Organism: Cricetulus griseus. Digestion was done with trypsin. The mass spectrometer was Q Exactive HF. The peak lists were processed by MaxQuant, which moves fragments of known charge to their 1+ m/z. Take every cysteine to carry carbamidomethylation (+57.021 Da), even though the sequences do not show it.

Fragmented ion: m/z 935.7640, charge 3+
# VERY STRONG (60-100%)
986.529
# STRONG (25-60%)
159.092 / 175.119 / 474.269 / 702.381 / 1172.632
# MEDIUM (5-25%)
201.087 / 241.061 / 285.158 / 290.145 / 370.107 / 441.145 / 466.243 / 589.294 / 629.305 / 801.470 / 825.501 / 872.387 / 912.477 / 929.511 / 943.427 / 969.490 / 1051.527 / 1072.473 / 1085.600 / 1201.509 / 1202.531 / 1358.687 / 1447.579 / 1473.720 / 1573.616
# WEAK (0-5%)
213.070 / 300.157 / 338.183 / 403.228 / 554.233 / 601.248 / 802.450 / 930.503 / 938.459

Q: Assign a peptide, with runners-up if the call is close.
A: SLHGAYGDAAEEMDWSVGQVLDALDR 99%

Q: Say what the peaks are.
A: [(159.092, "imm W"), (175.119, "y1"), (201.087, "int(AE)"), (285.158, "int(VGQ)"), (290.145, "y2"), (300.157, "int(LDA)"), (338.183, "b3"), (403.228, "y3"), (466.243, "b5"), (474.269, "y4"), (589.294, "y5"), (601.248, "b12^2"), (629.305, "b6"), (702.381, "y6"), (872.387, "b9"), (912.477, "y8-17"), (929.511, "y8"), (943.427, "b10"), (969.490, "y9-17"), (986.529, "y9"), (1072.473, "b11"), (1085.600, "y10"), (1172.632, "y11"), (1201.509, "b12"), (1358.687, "y12"), (1447.579, "b14"), (1473.720, "y13")]